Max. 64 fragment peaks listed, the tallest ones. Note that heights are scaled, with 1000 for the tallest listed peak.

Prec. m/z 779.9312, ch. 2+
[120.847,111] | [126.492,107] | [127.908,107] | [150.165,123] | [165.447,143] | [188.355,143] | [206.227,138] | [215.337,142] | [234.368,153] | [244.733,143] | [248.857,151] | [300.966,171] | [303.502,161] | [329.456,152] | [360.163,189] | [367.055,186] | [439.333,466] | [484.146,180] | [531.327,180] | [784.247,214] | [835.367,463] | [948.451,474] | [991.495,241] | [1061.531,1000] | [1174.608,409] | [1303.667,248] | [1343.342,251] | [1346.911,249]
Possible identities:
* LASLLLLEETEEAK	0.90
Elemental formula: C69H119N15O25
Monoisotopic mass: 1557.8502 Da
Intensity explained: 35%
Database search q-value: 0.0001
Peaks accounted for:
[120.847,111] = unknown | [126.492,107] = unknown | [127.908,107] = unknown | [150.165,123] = unknown | [165.447,143] = unknown | [188.355,143] = unknown | [206.227,138] = unknown | [215.337,142] = unknown | [234.368,153] = unknown | [244.733,143] = unknown | [248.857,151] = unknown | [300.966,171] = unknown | [303.502,161] = unknown | [329.456,152] = unknown | [360.163,189] = unknown | [367.055,186] = unknown | [439.333,466] = unknown | [484.146,180] = unknown | [531.327,180] = unknown | [784.247,214] = unknown | [835.367,463] = y7 | [948.451,474] = y8 | [991.495,241] = unknown | [1061.531,1000] = y9 | [1174.608,409] = y10 | [1303.667,248] = unknown | [1343.342,251] = unknown | [1346.911,249] = unknown

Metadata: The biological source of the sample is Arabidopsis thaliana. The proteins underwent trypsin digestion. The mass spectrometer used for acquisition was Q Exactive. The peak lists were processed by MaxQuant, which moves fragments of known charge to their 1+ m/z.